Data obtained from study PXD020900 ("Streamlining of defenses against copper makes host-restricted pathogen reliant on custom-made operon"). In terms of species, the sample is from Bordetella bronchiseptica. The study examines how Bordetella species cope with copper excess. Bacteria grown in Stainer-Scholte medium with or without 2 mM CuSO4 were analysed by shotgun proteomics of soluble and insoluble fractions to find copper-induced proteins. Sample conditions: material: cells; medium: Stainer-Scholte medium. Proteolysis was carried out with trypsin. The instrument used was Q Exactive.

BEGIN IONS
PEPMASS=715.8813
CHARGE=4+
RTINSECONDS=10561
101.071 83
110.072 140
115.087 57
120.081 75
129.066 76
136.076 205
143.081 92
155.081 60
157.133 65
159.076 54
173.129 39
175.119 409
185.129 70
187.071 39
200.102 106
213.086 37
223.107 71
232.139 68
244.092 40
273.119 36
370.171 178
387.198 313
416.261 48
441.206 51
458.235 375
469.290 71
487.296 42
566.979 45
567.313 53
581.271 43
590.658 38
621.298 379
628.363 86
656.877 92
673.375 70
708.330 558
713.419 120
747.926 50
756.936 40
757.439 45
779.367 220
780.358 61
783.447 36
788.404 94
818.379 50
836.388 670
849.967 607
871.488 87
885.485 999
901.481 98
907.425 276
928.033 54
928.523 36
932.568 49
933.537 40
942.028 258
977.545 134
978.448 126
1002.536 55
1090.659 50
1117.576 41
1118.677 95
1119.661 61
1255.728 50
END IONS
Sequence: IAQRPGPLVSVHGLSADALAAGASYAPDR
Reliability: very strong, 99%
Calculated mass: 2859.4991 Da
Intensity explained: 85%
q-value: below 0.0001
Protein's organism: Bordetella bronchiseptica
Peak annotations:
- 175.119: y(1)
- 387.198: y(3)
- 458.235: y(4)
- 621.298: y(5)
- 708.330: y(6)
- 779.367: y(7)
- 836.388: y(8)
- 907.425: y(9)
- 185.129: b(2)
- 469.290: b(4)
- 932.568: b(9)
- 1118.677: b(11)
- 1255.728: b(12)
- 628.363: b(12)^2
- 656.877: b(13)^2
- 713.419: b(14)^2
- 756.936: b(15)^2
- 849.967: b(17)^2
- 566.979: b(17)^3
- 885.485: b(18)^2
- 590.658: b(18)^3
- 942.028: b(19)^2
- 977.545: b(20)^2
- 273.119: y(2)-NH3
- 370.171: y(3)-NH3
- 441.206: y(4)-NH3
- 818.379: y(8)-H2O
- 747.926: b(15)-H2O^2
- 783.447: b(16)-H2O^2
- 157.133: a(2)
- 115.087: internal AA-CO
- 129.066: internal AG
- 143.081: internal AA
- 155.081: internal PG
- 159.076: internal SA
- 187.071: internal AD
- 200.102: internal AQ
- 213.086: internal PD
- 101.071: Q immonium
- 110.072: H immonium
- 136.076: Y immonium
- 567.313: b(17)^3 isotope
- 757.439: b(15)^2 isotope